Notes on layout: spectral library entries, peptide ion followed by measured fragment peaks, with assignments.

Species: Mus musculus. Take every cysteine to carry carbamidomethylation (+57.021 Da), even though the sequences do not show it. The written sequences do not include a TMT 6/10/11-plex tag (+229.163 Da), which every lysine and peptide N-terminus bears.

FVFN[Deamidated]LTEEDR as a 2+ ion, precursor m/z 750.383
#1 110.072 2499
#2 112.087 533 (immonium R-NH3)
#3 115.087 595
#4 116.071 703
#5 120.081 4092 (immonium F)
#6 133.044 1454
#7 136.076 2317
#8 158.093 1331 (y(1)-NH3)
#9 159.092 680
#10 169.134 593
#11 171.077 422
#12 173.150 723
#13 175.120 6357 (y(1))
#14 183.113 427
#15 185.093 524
#16 186.154 857
#17 188.160 575
#18 197.129 1070 (int LT-H2O)
#19 201.124 703 (int N[Deamidated]L-CO)
#20 212.104 452
#21 213.088 709 (int TE-H2O)
#22 215.140 486 (int LT)
#23 226.119 701
#24 229.119 476 (int N[Deamidated]L)
#25 230.171 10000 (whole tag)
#26 231.098 826 (int TE)
#27 241.083 413
#28 244.093 515
#29 248.181 1084
#30 250.119 421
#31 263.103 648 (int FN[Deamidated])
#32 273.120 930 (y(2)-NH3)
#33 290.147 2595 (y(2))
#34 312.156 533
#35 349.244 2400 (a(1))
#36 362.172 881 (int VFN[Deamidated])
#37 376.277 2094
#38 377.240 4363 (b(1))
#39 384.153 490
#40 400.277 524
#41 419.189 1194 (y(3))
#42 448.314 938 (a(2))
#43 476.308 2449 (b(2))
#44 489.361 529
#45 499.346 519
#46 592.339 425
#47 603.404 485
#48 613.369 693
#49 623.376 909 (b(3))
#50 649.280 512 (y(5))
#51 718.338 576
#52 738.405 6558 (b(4))
#53 762.365 4358 (y(6))
#54 851.489 1165 (b(5))
#55 877.393 630 (y(7))
#56 934.526 435 (b(6)-H2O)
#57 952.537 481 (b(6))
#58 1024.462 840 (y(8))
#59 1123.530 919 (y(9))
#60 1270.597 531
#61 1327.622 491
#62 1342.637 923
#63 1344.643 1443
#64 1345.646 1908
Confidence: 99%

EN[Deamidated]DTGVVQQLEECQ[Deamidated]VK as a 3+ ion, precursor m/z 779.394
#1 110.072 779
#2 117.103 281
#3 120.081 379
#4 133.044 663 (immonium C(cam))
#5 136.076 553
#6 146.093 445
#7 196.145 254
#8 197.129 518
#9 199.072 460
#10 213.088 353
#11 214.156 417 (int QL-CO)
#12 215.140 274 (int LE-CO)
#13 225.124 254 (int LE-H2O)
#14 228.135 1281 (int VQ)
#15 230.171 4058 (whole tag)
#16 239.115 961
#17 240.099 1367
#18 241.083 506 (int EE-H2O)
#19 242.151 260 (int QL)
#20 243.135 527 (int LE)
#21 248.182 829
#22 257.125 961 (int QQ)
#23 259.093 337 (int EE)
#24 262.086 309 (int EC-CO)
#25 272.071 469 (int EC-H2O)
#26 290.081 683 (int EC)
#27 308.161 277
#28 325.188 256
#29 331.219 273 (a(1))
#30 336.656 345
#31 339.168 316
#32 353.183 487
#33 356.194 303 (int VQQ)
#34 359.214 629 (b(1))
#35 376.277 6597 (y(1))
#36 401.114 401
#37 447.314 261
#38 473.330 329
#39 474.241 1479 (b(2))
#40 475.346 3357 (y(2))
#41 586.378 526 (y(3)-H2O)
#42 589.269 2896 (b(3))
#43 604.389 1602 (y(3))
#44 619.309 306
#45 690.314 1105 (b(4))
#46 703.311 489
#47 719.344 464 (a(5))
#48 729.329 522 (b(5)-H2O)
#49 747.338 8906 (b(5))
#50 764.420 2029 (y(4))
#51 818.412 4373 (a(6))
#52 845.408 316
#53 846.407 10000 (b(6))
#54 875.453 573 (y(5)-H2O)
#55 893.463 1483 (y(5))
#56 917.482 598 (a(7))
#57 945.476 3687 (b(7))
#58 962.504 254
#59 1004.495 473 (y(6)-H2O)
#60 1022.506 1354 (y(6))
#61 1045.541 273 (a(8))
#62 1073.535 1417 (b(8))
#63 1135.592 555 (y(7))
#64 1201.594 525 (b(9))
Confidence: 99%

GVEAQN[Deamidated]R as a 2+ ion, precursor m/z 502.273
#1 110.072 1374
#2 112.087 1268 (immonium R-NH3)
#3 115.087 923
#4 116.071 1078
#5 149.045 1014
#6 155.082 625
#7 158.093 2421 (y(1)-NH3)
#8 167.056 2278
#9 173.093 864
#10 173.150 623
#11 175.120 10000 (y(1))
#12 183.077 825
#13 188.160 765
#14 196.145 1395
#15 197.129 2043
#16 200.104 667
#17 201.087 1833
#18 212.104 647
#19 214.156 1490
#20 229.167 605
#21 230.171 9104 (whole tag)
#22 239.096 707
#23 248.181 2742
#24 253.166 920
#25 255.146 642
#26 272.172 623
#27 273.120 1171 (y(2)-NH3)
#28 281.052 595
#29 287.192 1522 (b(1))
#30 299.062 5351
#31 344.977 1959
#32 358.266 2016 (a(2))
#33 359.029 915
#34 376.277 4570
#35 386.261 2654 (b(2))
#36 433.298 1885
#37 452.743 1205
#38 452.774 983
#39 458.281 723
#40 461.779 723
#41 487.308 2391 (a(3))
#42 489.243 2663 (y(4))
#43 494.304 609
#44 504.336 1124
#45 515.304 6222 (b(3))
#46 558.347 663 (a(4))
#47 561.357 813
#48 583.322 812
#49 586.341 2916 (b(4))
#50 603.367 861
#51 615.368 683
#52 618.286 959 (y(5))
#53 632.396 1047
#54 703.433 703
#55 714.400 1081 (b(5))
#56 761.438 765
#57 774.376 1187
#58 828.384 673
#59 829.435 1669 (b(6))
#60 831.398 1115
#61 845.414 1767
#62 846.414 3767
#63 848.423 3330
#64 849.422 3572
Confidence: 99%

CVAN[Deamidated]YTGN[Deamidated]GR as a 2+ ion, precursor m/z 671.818
#1 110.072 996
#2 112.087 606 (immonium R-NH3)
#3 115.087 421
#4 116.071 407
#5 120.081 448
#6 133.044 526 (immonium C(cam))
#7 136.076 1753 (immonium Y)
#8 155.082 349
#9 156.077 495
#10 158.093 1625 (y(1)-NH3)
#11 171.077 321
#12 172.109 471
#13 173.093 411
#14 173.150 507
#15 175.120 1315 (y(1))
#16 176.160 519
#17 186.088 306
#18 186.154 363
#19 188.160 760
#20 198.088 343
#21 215.114 1106 (y(2)-NH3)
#22 221.129 515
#23 226.119 408
#24 230.171 6553 (whole tag)
#25 232.141 10000 (y(2))
#26 248.181 654
#27 251.103 316
#28 330.142 436 (y(3)-NH3)
#29 362.207 1797 (a(1))
#30 376.276 1376
#31 387.163 410 (y(4)-NH3)
#32 390.202 3186 (b(1))
#33 461.275 895 (a(2))
#34 473.330 605
#35 477.325 304
#36 488.211 374 (y(5)-NH3)
#37 489.270 1558 (b(2))
#38 505.238 331 (y(5))
#39 505.318 303
#40 508.263 362
#41 549.805 313
#42 560.308 1205 (b(3))
#43 564.810 443
#44 598.805 422
#45 603.349 344
#46 604.805 337
#47 607.321 340
#48 613.812 790
#49 622.324 545
#50 622.826 616
#51 668.302 3831 (y(6))
#52 675.335 5786 (b(4))
#53 783.330 353 (y(7))
#54 810.403 392 (a(5))
#55 838.398 819 (b(5))
#56 854.366 743 (y(8))
#57 939.445 313 (b(6))
#58 953.434 590 (y(9))
#59 1111.496 905 (b(8))
#60 1113.464 371
#61 1167.482 379
#62 1184.503 1274
#63 1185.502 1802
#64 1188.510 742
Confidence: 99%